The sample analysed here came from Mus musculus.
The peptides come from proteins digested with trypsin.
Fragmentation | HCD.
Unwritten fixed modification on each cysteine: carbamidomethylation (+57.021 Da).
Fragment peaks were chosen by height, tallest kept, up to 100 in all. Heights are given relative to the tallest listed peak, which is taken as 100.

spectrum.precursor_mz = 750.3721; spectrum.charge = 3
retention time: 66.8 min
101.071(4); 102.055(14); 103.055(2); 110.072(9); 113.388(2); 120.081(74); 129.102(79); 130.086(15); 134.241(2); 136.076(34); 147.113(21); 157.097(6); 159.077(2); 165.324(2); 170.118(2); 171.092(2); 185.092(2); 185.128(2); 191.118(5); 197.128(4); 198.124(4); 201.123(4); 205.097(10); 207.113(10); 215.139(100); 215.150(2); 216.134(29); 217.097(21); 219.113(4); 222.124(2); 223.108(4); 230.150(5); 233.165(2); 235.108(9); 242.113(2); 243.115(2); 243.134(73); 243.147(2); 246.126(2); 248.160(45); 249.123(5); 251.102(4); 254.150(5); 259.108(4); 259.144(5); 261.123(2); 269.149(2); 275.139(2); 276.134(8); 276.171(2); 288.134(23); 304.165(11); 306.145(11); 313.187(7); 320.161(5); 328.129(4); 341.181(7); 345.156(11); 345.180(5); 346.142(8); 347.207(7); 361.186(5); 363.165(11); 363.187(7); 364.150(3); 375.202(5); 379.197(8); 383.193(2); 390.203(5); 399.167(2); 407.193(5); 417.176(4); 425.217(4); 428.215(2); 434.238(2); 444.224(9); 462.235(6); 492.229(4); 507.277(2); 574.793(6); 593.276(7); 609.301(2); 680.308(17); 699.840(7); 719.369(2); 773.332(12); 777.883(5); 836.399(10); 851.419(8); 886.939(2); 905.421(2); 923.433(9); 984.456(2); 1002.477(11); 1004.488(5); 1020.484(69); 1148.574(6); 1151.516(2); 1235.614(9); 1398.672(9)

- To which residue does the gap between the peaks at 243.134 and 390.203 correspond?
  The difference is 147.069, which corresponds to phenylalanine (F), residue mass 147.068.

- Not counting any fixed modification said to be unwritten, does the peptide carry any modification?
  Negative.

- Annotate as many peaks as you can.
  102.055 [imm(E)]; 120.081 [imm(F)]; 129.102 [y1-H2O]; 130.086 [y1-NH3]; 136.076 [imm(Y)]; 147.113 [y1]; 157.097 [internal GV]; 159.077 [internal SA]; 185.092 [internal PS]; 191.118 [internal AF-CO]; 198.124 [internal SK-H2O]; 205.097 [internal FG]; 207.113 [internal FS-CO]; 215.139 [a2]; 216.134 [internal SK]; 217.097 [internal FS-H2O]; 219.113 [internal AF]; 223.108 [internal YS-CO]; 230.150 [y2-H2O]; 235.108 [internal FS]; 242.113 [internal PSG]; 243.134 [b2]; 248.160 [y2]; 251.102 [internal YS]; 276.134 [internal AFG]; 288.134 [y5-H2O^2]; 304.165 [internal FGV]; 306.145 [internal FSA]; 313.187 [internal SKP]; 320.161 [internal GVY]; 341.181 [internal PSGV]; 345.180 [y3-H2O]; 346.142 [internal EFS-H2O]; 361.186 [internal YSK-H2O]; 363.165 [internal SAFG]; 363.187 [y3]; 364.150 [internal EFS]; 375.202 [internal AFGV]; 379.197 [internal YSK]; 390.203 [b3]; 407.193 [internal GVYS]; 428.215 [internal PSGVS]; 492.229 [y4]; 574.793 [y11^2]; 593.276 [y5]; 609.301 [y12-H2O^2]; 680.308 [y6]; 699.840 [y13^2]; 777.883 [y15^2]; 836.399 [y8]; 886.939 [y17^2]; 905.421 [y9-H2O]; 923.433 [y9]; 1002.477 [y10-H2O]; 1020.484 [y10]; 1148.574 [y11]; 1235.614 [y12]; 1398.672 [y13]

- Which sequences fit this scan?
  * LEFSAFGVYSKPSGVSTEDTK - confident, 99%

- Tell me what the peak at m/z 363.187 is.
  Identity of m/z 363.187: y3 - the last 3 residues (DTK), charge 1+.

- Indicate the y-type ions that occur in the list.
  y1, y2, y3, y4, y5, y6, y8, y9, y10, y11, y12, y13, y15 and y17.

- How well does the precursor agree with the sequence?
  The mass error is +2.0 ppm, as the calculated m/z is 750.3706.